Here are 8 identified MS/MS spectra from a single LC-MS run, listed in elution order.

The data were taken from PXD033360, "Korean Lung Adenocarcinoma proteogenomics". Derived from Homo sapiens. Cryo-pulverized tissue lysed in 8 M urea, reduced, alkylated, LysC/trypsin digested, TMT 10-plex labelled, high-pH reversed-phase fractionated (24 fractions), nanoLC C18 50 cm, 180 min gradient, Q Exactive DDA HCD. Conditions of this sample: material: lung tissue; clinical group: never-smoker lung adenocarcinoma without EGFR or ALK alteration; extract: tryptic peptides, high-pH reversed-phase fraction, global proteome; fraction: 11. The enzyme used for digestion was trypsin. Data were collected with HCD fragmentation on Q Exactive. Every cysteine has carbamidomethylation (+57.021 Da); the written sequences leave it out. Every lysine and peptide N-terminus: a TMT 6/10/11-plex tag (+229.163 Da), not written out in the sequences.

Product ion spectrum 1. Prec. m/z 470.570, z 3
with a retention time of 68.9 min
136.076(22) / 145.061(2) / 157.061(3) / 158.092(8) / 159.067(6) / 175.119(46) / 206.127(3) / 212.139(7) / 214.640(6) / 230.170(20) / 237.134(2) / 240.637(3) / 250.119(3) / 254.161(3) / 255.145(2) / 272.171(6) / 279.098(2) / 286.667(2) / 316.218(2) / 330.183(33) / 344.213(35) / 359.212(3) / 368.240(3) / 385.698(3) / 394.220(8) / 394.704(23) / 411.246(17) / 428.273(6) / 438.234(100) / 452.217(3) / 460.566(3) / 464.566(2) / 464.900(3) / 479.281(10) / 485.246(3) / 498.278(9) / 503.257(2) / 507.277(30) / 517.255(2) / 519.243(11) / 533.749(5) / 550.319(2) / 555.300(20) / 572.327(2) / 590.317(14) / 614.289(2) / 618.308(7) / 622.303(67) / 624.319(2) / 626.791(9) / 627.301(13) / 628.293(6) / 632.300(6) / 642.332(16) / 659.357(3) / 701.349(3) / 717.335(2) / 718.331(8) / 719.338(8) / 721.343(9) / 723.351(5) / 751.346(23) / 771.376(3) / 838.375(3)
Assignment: NYDESGSPRR
Match confidence: 99%
Runners-up: none
Modifications: only the fixed ones
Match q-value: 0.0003
Protein match: COP9 signalosome complex subunit 2 (COPS2, P61201)
Protein positions: 264-273
Order not fixed by the main ion series: G6-S7, P8-R9
Labelled peaks:
136.076(22) [imm Y] / 145.061(2) [int. SG] / 157.061(3) [unassigned] / 158.092(8) [y1-NH3] / 159.067(6) [unassigned] / 175.119(46) [y1] / 206.127(3) [y3-NH3²⁺] / 212.139(7) [unassigned] / 214.640(6) [y3²⁺] / 230.170(20) [tag ion] / 237.134(2) [unassigned] / 240.637(3) [unassigned] / 250.119(3) [unassigned] / 254.161(3) [int. PR] / 255.145(2) [unassigned] / 272.171(6) [unassigned] / 279.098(2) [int. YD] / 286.667(2) [y5²⁺] / 316.218(2) [a1] / 330.183(33) [y6²⁺] / 344.213(35) [b1] / 359.212(3) [unassigned] / 368.240(3) [unassigned] / 385.698(3) [y7-H2O²⁺] / 394.220(8) [unassigned] / 394.704(23) [y7²⁺] / 411.246(17) [y3-NH3] / 428.273(6) [y3] / 438.234(100) [unassigned] / 452.217(3) [y8²⁺] / 460.566(3) [unassigned] / 464.566(2) [prec-H2O³⁺] / 464.900(3) [prec-NH3³⁺] / 479.281(10) [a2] / 485.246(3) [unassigned] / 498.278(9) [y4-NH3] / 503.257(2) [unassigned] / 507.277(30) [b2] / 517.255(2) [unassigned] / 519.243(11) [unassigned] / 533.749(5) [y9²⁺] / 550.319(2) [unassigned] / 555.300(20) [y5-NH3] / 572.327(2) [y5] / 590.317(14) [unassigned] / 614.289(2) [unassigned] / 618.308(7) [unassigned] / 622.303(67) [b3] / 624.319(2) [unassigned] / 626.791(9) [unassigned] / 627.301(13) [unassigned] / 628.293(6) [unassigned] / 632.300(6) [unassigned] / 642.332(16) [y6-NH3] / 659.357(3) [y6] / 701.349(3) [unassigned] / 717.335(2) [unassigned] / 718.331(8) [unassigned] / 719.338(8) [unassigned] / 721.343(9) [unassigned] / 723.351(5) [a4] / 751.346(23) [b4] / 771.376(3) [y7-NH3] / 838.375(3) [b5]

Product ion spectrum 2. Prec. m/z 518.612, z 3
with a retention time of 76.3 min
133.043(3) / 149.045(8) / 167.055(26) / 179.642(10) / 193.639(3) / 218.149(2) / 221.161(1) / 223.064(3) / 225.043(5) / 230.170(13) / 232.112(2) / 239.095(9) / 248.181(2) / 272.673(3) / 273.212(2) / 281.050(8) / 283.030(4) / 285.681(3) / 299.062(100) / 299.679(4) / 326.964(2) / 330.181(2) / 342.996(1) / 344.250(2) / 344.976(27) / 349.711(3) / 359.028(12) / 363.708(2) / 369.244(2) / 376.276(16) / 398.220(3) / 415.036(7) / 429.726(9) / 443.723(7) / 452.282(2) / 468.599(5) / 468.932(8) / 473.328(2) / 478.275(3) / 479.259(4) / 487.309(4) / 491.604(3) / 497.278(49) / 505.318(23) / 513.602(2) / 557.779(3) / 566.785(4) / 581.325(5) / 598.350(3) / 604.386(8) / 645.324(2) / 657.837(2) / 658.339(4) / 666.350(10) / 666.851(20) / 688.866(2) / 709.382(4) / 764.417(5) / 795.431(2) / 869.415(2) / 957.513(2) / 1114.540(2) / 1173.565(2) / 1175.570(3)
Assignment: RM(ox)EQCVEK
Match confidence: 90%
Runners-up: none
Modifications: oxidation on M2
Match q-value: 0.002
Protein match: Ras-related protein Rab-27B (RAB27B, O00194)
Protein positions: 184-191
Order not fixed by the main ion series: M2-Q4
Labelled peaks:
133.043(3) [imm C(cam)] / 149.045(8) [unassigned] / 167.055(26) [unassigned] / 179.642(10) [unassigned] / 193.639(3) [b1²⁺] / 218.149(2) [unassigned] / 221.161(1) [unassigned] / 223.064(3) [unassigned] / 225.043(5) [unassigned] / 230.170(13) [tag ion] / 232.112(2) [unassigned] / 239.095(9) [unassigned] / 248.181(2) [unassigned] / 272.673(3) [unassigned] / 273.212(2) [unassigned] / 281.050(8) [unassigned] / 283.030(4) [unassigned] / 285.681(3) [unassigned] / 299.062(100) [unassigned] / 299.679(4) [unassigned] / 326.964(2) [unassigned] / 330.181(2) [unassigned] / 342.996(1) [unassigned] / 344.250(2) [unassigned] / 344.976(27) [unassigned] / 349.711(3) [unassigned] / 359.028(12) [unassigned] / 363.708(2) [unassigned] / 369.244(2) [unassigned] / 376.276(16) [y1] / 398.220(3) [unassigned] / 415.036(7) [unassigned] / 429.726(9) [unassigned] / 443.723(7) [unassigned] / 452.282(2) [unassigned] / 468.599(5) [unassigned] / 468.932(8) [unassigned] / 473.328(2) [unassigned] / 478.275(3) [unassigned] / 479.259(4) [unassigned] / 487.309(4) [y2-H2O] / 491.604(3) [unassigned] / 497.278(49) [prec-CH4SO³⁺] / 505.318(23) [y2] / 513.602(2) [unassigned] / 557.779(3) [unassigned] / 566.785(4) [unassigned] / 581.325(5) [unassigned] / 598.350(3) [b3-CH4SO] / 604.386(8) [y3] / 645.324(2) [b3-NH3] / 657.837(2) [unassigned] / 658.339(4) [unassigned] / 666.350(10) [unassigned] / 666.851(20) [unassigned] / 688.866(2) [unassigned] / 709.382(4) [unassigned] / 764.417(5) [y4] / 795.431(2) [unassigned] / 869.415(2) [unassigned] / 957.513(2) [unassigned] / 1114.540(2) [unassigned] / 1173.565(2) [unassigned] / 1175.570(3) [unassigned]

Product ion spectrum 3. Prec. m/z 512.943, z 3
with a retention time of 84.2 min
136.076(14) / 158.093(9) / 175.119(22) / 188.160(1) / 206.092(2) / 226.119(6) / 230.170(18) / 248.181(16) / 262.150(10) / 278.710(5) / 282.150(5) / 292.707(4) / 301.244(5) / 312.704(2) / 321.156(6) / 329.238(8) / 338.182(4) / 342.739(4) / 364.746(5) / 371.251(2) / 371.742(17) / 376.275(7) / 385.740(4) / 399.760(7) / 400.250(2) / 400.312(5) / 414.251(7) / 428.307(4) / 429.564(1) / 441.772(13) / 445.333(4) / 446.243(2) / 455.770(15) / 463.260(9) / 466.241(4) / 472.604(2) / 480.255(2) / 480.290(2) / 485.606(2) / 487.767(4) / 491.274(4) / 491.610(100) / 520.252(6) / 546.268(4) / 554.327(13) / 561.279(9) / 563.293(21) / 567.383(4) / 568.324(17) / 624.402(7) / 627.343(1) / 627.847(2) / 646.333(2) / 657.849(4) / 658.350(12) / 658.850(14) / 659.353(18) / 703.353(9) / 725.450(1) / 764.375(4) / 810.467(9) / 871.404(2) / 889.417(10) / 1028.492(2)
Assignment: VVRGEGM(ox)PQYR
Match confidence: 99%
Runners-up: none
Modifications: oxidation on M7
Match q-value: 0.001
Protein match: DnaJ homolog subfamily A member 2 (DNAJA2, O60884)
Protein positions: 311-321
Order not fixed by the main ion series: G4-E5
Labelled peaks:
136.076(14) [imm Y] / 158.093(9) [y1-NH3] / 175.119(22) [y1] / 188.160(1) [unassigned] / 206.092(2) [unassigned] / 226.119(6) [unassigned] / 230.170(18) [tag ion] / 248.181(16) [unassigned] / 262.150(10) [unassigned] / 278.710(5) [unassigned] / 282.150(5) [y4²⁺] / 292.707(4) [b3²⁺] / 301.244(5) [a1] / 312.704(2) [b4-NH3²⁺] / 321.156(6) [y2-NH3] / 329.238(8) [b1] / 338.182(4) [y2] / 342.739(4) [unassigned] / 364.746(5) [unassigned] / 371.251(2) [unassigned] / 371.742(17) [unassigned] / 376.275(7) [unassigned] / 385.740(4) [b5²⁺] / 399.760(7) [unassigned] / 400.250(2) [unassigned] / 400.312(5) [a2] / 414.251(7) [b6²⁺] / 428.307(4) [b2] / 429.564(1) [unassigned] / 441.772(13) [unassigned] / 445.333(4) [unassigned] / 446.243(2) [unassigned] / 455.770(15) [unassigned] / 463.260(9) [unassigned] / 466.241(4) [y3] / 472.604(2) [unassigned] / 480.255(2) [unassigned] / 480.290(2) [unassigned] / 485.606(2) [unassigned] / 487.767(4) [b7²⁺] / 491.274(4) [unassigned] / 491.610(100) [prec-CH4SO³⁺] / 520.252(6) [unassigned] / 546.268(4) [y4-NH3] / 554.327(13) [unassigned] / 561.279(9) [unassigned] / 563.293(21) [y4] / 567.383(4) [b3-NH3] / 568.324(17) [unassigned] / 624.402(7) [b4-NH3] / 627.343(1) [unassigned] / 627.847(2) [unassigned] / 646.333(2) [y5-CH4SO] / 657.849(4) [unassigned] / 658.350(12) [unassigned] / 658.850(14) [unassigned] / 659.353(18) [unassigned] / 703.353(9) [y6-CH4SO] / 725.450(1) [unassigned] / 764.375(4) [unassigned] / 810.467(9) [b6-NH3] / 871.404(2) [unassigned] / 889.417(10) [y8-CH4SO] / 1028.492(2) [unassigned]

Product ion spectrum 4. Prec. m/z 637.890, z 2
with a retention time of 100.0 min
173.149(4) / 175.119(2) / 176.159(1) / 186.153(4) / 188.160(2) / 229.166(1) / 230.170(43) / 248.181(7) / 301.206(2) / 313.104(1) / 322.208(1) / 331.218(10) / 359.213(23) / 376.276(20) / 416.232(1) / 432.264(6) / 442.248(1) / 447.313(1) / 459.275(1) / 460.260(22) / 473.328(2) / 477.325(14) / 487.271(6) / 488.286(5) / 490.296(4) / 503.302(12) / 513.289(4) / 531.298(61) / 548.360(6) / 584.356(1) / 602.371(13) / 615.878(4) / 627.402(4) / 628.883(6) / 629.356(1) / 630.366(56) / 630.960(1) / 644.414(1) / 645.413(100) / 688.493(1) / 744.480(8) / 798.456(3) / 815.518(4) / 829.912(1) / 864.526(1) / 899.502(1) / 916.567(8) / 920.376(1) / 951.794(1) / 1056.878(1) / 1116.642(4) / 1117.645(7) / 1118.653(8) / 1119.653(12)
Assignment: ETAVPATK
Match confidence: 99%
Runners-up: none
Modifications: only the fixed ones
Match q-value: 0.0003
Protein match: Echinoderm microtubule-associated protein-like 1 (EML1, O00423)
Protein positions: 120-127
Order not fixed by the main ion series: none
Labelled peaks:
173.149(4) [unassigned] / 175.119(2) [unassigned] / 176.159(1) [unassigned] / 186.153(4) [unassigned] / 188.160(2) [unassigned] / 229.166(1) [unassigned] / 230.170(43) [tag ion] / 248.181(7) [unassigned] / 301.206(2) [unassigned] / 313.104(1) [unassigned] / 322.208(1) [unassigned] / 331.218(10) [a1] / 359.213(23) [b1] / 376.276(20) [y1] / 416.232(1) [unassigned] / 432.264(6) [a2] / 442.248(1) [b2-H2O] / 447.313(1) [unassigned] / 459.275(1) [unassigned] / 460.260(22) [b2] / 473.328(2) [unassigned] / 477.325(14) [y2] / 487.271(6) [unassigned] / 488.286(5) [unassigned] / 490.296(4) [unassigned] / 503.302(12) [a3] / 513.289(4) [b3-H2O] / 531.298(61) [b3] / 548.360(6) [y3] / 584.356(1) [unassigned] / 602.371(13) [a4] / 615.878(4) [unassigned] / 627.402(4) [y4-H2O] / 628.883(6) [prec-H2O²⁺] / 629.356(1) [unassigned] / 630.366(56) [b4] / 630.960(1) [unassigned] / 644.414(1) [unassigned] / 645.413(100) [y4] / 688.493(1) [unassigned] / 744.480(8) [y5] / 798.456(3) [b6] / 815.518(4) [y6] / 829.912(1) [unassigned] / 864.526(1) [unassigned] / 899.502(1) [b7] / 916.567(8) [y7] / 920.376(1) [unassigned] / 951.794(1) [unassigned] / 1056.878(1) [unassigned] / 1116.642(4) [unassigned] / 1117.645(7) [unassigned] / 1118.653(8) [unassigned] / 1119.653(12) [unassigned]

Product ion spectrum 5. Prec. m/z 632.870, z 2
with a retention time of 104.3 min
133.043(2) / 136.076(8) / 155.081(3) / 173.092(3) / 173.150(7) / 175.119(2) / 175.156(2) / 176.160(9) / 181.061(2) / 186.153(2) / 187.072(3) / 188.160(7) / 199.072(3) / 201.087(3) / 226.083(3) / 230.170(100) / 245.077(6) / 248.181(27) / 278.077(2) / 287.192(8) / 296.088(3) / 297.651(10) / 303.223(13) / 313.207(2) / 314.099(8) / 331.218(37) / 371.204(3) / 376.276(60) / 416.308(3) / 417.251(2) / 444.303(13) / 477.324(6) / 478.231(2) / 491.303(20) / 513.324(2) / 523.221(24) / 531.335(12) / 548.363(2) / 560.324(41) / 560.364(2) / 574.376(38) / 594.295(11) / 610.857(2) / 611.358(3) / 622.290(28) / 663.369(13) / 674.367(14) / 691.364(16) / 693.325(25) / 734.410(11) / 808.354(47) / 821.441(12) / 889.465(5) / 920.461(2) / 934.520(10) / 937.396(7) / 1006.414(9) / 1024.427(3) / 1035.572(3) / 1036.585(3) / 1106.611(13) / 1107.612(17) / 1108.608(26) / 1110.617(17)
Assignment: TLSCPTK
Match confidence: 99%
Runners-up: none
Modifications: only the fixed ones
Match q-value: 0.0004
Protein match: Protein O-glucosyltransferase 3 (POGLUT3, Q7Z4H8)
Protein positions: 153-159
Order not fixed by the main ion series: none
Labelled peaks:
133.043(2) [imm C(cam)] / 136.076(8) [unassigned] / 155.081(3) [unassigned] / 173.092(3) [unassigned] / 173.150(7) [unassigned] / 175.119(2) [unassigned] / 175.156(2) [unassigned] / 176.160(9) [unassigned] / 181.061(2) [unassigned] / 186.153(2) [unassigned] / 187.072(3) [unassigned] / 188.160(7) [unassigned] / 199.072(3) [unassigned] / 201.087(3) [unassigned] / 226.083(3) [unassigned] / 230.170(100) [tag ion] / 245.077(6) [unassigned] / 248.181(27) [unassigned] / 278.077(2) [unassigned] / 287.192(8) [unassigned] / 296.088(3) [unassigned] / 297.651(10) [unassigned] / 303.223(13) [a1] / 313.207(2) [unassigned] / 314.099(8) [unassigned] / 331.218(37) [b1] / 371.204(3) [unassigned] / 376.276(60) [y1] / 416.308(3) [a2] / 417.251(2) [unassigned] / 444.303(13) [b2] / 477.324(6) [y2] / 478.231(2) [unassigned] / 491.303(20) [unassigned] / 513.324(2) [b3-H2O] / 523.221(24) [unassigned] / 531.335(12) [b3] / 548.363(2) [unassigned] / 560.324(41) [unassigned] / 560.364(2) [unassigned] / 574.376(38) [y3] / 594.295(11) [unassigned] / 610.857(2) [unassigned] / 611.358(3) [unassigned] / 622.290(28) [unassigned] / 663.369(13) [a4] / 674.367(14) [unassigned] / 691.364(16) [b4] / 693.325(25) [unassigned] / 734.410(11) [y4] / 808.354(47) [unassigned] / 821.441(12) [y5] / 889.465(5) [b6] / 920.461(2) [unassigned] / 934.520(10) [y6] / 937.396(7) [unassigned] / 1006.414(9) [unassigned] / 1024.427(3) [unassigned] / 1035.572(3) [unassigned] / 1036.585(3) [unassigned] / 1106.611(13) [unassigned] / 1107.612(17) [unassigned] / 1108.608(26) [unassigned] / 1110.617(17) [unassigned]

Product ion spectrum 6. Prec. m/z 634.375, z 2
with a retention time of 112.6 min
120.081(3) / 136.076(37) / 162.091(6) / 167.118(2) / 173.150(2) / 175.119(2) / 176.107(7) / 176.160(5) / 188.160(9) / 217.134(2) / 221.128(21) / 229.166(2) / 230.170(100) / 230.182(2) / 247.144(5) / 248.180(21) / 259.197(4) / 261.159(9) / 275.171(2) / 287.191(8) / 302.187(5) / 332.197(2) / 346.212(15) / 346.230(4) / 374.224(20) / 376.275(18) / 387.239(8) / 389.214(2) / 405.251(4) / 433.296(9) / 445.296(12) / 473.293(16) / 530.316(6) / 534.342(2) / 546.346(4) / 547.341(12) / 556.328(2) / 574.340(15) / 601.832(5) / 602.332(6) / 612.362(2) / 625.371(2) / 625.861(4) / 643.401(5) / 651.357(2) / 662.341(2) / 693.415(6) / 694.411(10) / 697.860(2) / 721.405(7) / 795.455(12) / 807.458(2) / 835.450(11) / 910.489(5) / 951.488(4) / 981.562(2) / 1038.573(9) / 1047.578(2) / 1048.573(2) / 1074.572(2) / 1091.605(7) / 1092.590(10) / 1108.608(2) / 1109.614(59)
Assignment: GSVTFNGK
Match confidence: 99%
Runners-up: none
Modifications: only the fixed ones
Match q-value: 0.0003
Protein match: IgGFc-binding protein (FCGBP, Q9Y6R7)
Protein positions: 176-183
Order not fixed by the main ion series: none
Labelled peaks:
120.081(3) [imm F] / 136.076(37) [unassigned] / 162.091(6) [unassigned] / 167.118(2) [unassigned] / 173.150(2) [unassigned] / 175.119(2) [unassigned] / 176.107(7) [unassigned] / 176.160(5) [unassigned] / 188.160(9) [unassigned] / 217.134(2) [unassigned] / 221.128(21) [unassigned] / 229.166(2) [unassigned] / 230.170(100) [tag ion] / 230.182(2) [unassigned] / 247.144(5) [unassigned] / 248.180(21) [unassigned] / 259.197(4) [a1] / 261.159(9) [unassigned] / 275.171(2) [unassigned] / 287.191(8) [b1] / 302.187(5) [unassigned] / 332.197(2) [unassigned] / 346.212(15) [unassigned] / 346.230(4) [a2] / 374.224(20) [b2] / 376.275(18) [y1] / 387.239(8) [unassigned] / 389.214(2) [unassigned] / 405.251(4) [unassigned] / 433.296(9) [y2] / 445.296(12) [a3] / 473.293(16) [b3] / 530.316(6) [y3-NH3] / 534.342(2) [unassigned] / 546.346(4) [a4] / 547.341(12) [y3] / 556.328(2) [b4-H2O] / 574.340(15) [b4] / 601.832(5) [unassigned] / 602.332(6) [unassigned] / 612.362(2) [unassigned] / 625.371(2) [prec-H2O²⁺] / 625.861(4) [prec-NH3²⁺] / 643.401(5) [unassigned] / 651.357(2) [unassigned] / 662.341(2) [unassigned] / 693.415(6) [a5] / 694.411(10) [y4] / 697.860(2) [unassigned] / 721.405(7) [b5] / 795.455(12) [y5] / 807.458(2) [a6] / 835.450(11) [b6] / 910.489(5) [unassigned] / 951.488(4) [unassigned] / 981.562(2) [y7] / 1038.573(9) [unassigned] / 1047.578(2) [unassigned] / 1048.573(2) [unassigned] / 1074.572(2) [unassigned] / 1091.605(7) [unassigned] / 1092.590(10) [unassigned] / 1108.608(2) [unassigned] / 1109.614(59) [unassigned]

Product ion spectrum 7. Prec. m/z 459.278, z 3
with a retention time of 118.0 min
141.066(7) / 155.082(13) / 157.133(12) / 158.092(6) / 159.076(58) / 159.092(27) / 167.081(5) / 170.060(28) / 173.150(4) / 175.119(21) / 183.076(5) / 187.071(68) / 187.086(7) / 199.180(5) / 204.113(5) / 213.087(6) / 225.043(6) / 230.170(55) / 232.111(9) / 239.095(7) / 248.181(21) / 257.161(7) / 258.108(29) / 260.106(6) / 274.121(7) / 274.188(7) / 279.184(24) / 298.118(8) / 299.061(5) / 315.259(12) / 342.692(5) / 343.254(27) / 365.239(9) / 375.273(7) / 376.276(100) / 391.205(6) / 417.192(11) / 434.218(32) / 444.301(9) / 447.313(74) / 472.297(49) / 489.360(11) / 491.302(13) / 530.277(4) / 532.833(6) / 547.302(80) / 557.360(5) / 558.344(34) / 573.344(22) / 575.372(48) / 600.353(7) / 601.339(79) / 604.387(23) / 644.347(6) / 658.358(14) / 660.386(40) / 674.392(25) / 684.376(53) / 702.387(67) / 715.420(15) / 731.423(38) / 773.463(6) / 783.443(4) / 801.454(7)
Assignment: LEETVQAK
Match confidence: 99%
Runners-up: none
Modifications: only the fixed ones
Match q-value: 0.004
Protein match: Coronin-1A (CORO1A, P31146)
Protein positions: 454-461
Order not fixed by the main ion series: none
Labelled peaks:
141.066(7) [unassigned] / 155.082(13) [unassigned] / 157.133(12) [unassigned] / 158.092(6) [unassigned] / 159.076(58) [unassigned] / 159.092(27) [unassigned] / 167.081(5) [unassigned] / 170.060(28) [unassigned] / 173.150(4) [unassigned] / 175.119(21) [unassigned] / 183.076(5) [unassigned] / 187.071(68) [unassigned] / 187.086(7) [unassigned] / 199.180(5) [unassigned] / 204.113(5) [unassigned] / 213.087(6) [unassigned] / 225.043(6) [unassigned] / 230.170(55) [tag ion] / 232.111(9) [unassigned] / 239.095(7) [unassigned] / 248.181(21) [unassigned] / 257.161(7) [unassigned] / 258.108(29) [unassigned] / 260.106(6) [unassigned] / 274.121(7) [unassigned] / 274.188(7) [unassigned] / 279.184(24) [unassigned] / 298.118(8) [unassigned] / 299.061(5) [unassigned] / 315.259(12) [a1] / 342.692(5) [unassigned] / 343.254(27) [b1] / 365.239(9) [unassigned] / 375.273(7) [unassigned] / 376.276(100) [y1] / 391.205(6) [unassigned] / 417.192(11) [unassigned] / 434.218(32) [unassigned] / 444.301(9) [a2] / 447.313(74) [y2] / 472.297(49) [b2] / 489.360(11) [unassigned] / 491.302(13) [unassigned] / 530.277(4) [unassigned] / 532.833(6) [unassigned] / 547.302(80) [unassigned] / 557.360(5) [y3-H2O] / 558.344(34) [y3-NH3] / 573.344(22) [a3] / 575.372(48) [y3] / 600.353(7) [unassigned] / 601.339(79) [b3] / 604.387(23) [unassigned] / 644.347(6) [unassigned] / 658.358(14) [unassigned] / 660.386(40) [unassigned] / 674.392(25) [a4] / 684.376(53) [b4-H2O] / 702.387(67) [b4] / 715.420(15) [unassigned] / 731.423(38) [unassigned] / 773.463(6) [a5] / 783.443(4) [b5-H2O] / 801.454(7) [b5]

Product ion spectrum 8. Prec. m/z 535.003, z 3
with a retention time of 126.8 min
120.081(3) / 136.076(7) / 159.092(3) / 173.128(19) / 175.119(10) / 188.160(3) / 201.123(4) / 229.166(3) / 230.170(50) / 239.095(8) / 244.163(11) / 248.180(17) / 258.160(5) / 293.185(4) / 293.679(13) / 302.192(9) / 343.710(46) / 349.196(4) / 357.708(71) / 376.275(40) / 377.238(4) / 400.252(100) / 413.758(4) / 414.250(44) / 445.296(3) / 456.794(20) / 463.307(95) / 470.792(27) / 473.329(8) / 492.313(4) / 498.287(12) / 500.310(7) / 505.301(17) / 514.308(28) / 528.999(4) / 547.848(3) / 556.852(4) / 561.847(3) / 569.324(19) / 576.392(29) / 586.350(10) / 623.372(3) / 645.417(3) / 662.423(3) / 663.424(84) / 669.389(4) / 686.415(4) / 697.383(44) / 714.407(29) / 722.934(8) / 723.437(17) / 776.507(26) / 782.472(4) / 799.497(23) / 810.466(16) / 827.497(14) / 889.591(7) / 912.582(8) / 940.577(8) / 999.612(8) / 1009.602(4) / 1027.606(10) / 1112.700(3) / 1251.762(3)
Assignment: REAQLLSLSK
Match confidence: 99%
Runners-up: none
Modifications: only the fixed ones
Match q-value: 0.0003
Protein match: TATA element modulatory factor (TMF1, P82094)
Protein positions: 461-470
Order not fixed by the main ion series: R1-E2
Labelled peaks:
120.081(3) [unassigned] / 136.076(7) [unassigned] / 159.092(3) [unassigned] / 173.128(19) [int. LS-CO] / 175.119(10) [unassigned] / 188.160(3) [unassigned] / 201.123(4) [int. LS] / 229.166(3) [unassigned] / 230.170(50) [tag ion] / 239.095(8) [unassigned] / 244.163(11) [unassigned] / 248.180(17) [unassigned] / 258.160(5) [b2²⁺] / 293.185(4) [unassigned] / 293.679(13) [b3²⁺] / 302.192(9) [unassigned] / 343.710(46) [unassigned] / 349.196(4) [b4-NH3²⁺] / 357.708(71) [b4²⁺] / 376.275(40) [y1] / 377.238(4) [unassigned] / 400.252(100) [unassigned] / 413.758(4) [unassigned] / 414.250(44) [b5²⁺] / 445.296(3) [y6²⁺] / 456.794(20) [unassigned] / 463.307(95) [y2] / 470.792(27) [b6²⁺] / 473.329(8) [unassigned] / 492.313(4) [unassigned] / 498.287(12) [b2-NH3] / 500.310(7) [unassigned] / 505.301(17) [b7-H2O²⁺] / 514.308(28) [b7²⁺] / 528.999(4) [prec-H2O³⁺] / 547.848(3) [unassigned] / 556.852(4) [unassigned] / 561.847(3) [b8-H2O²⁺] / 569.324(19) [b3-NH3] / 576.392(29) [y3] / 586.350(10) [b3] / 623.372(3) [unassigned] / 645.417(3) [y4-H2O] / 662.423(3) [unassigned] / 663.424(84) [y4] / 669.389(4) [unassigned] / 686.415(4) [a4] / 697.383(44) [b4-NH3] / 714.407(29) [b4] / 722.934(8) [unassigned] / 723.437(17) [unassigned] / 776.507(26) [y5] / 782.472(4) [unassigned] / 799.497(23) [a5] / 810.466(16) [b5-NH3] / 827.497(14) [b5] / 889.591(7) [y6] / 912.582(8) [a6] / 940.577(8) [b6] / 999.612(8) [a7] / 1009.602(4) [b7-H2O] / 1027.606(10) [b7] / 1112.700(3) [unassigned] / 1251.762(3) [unassigned]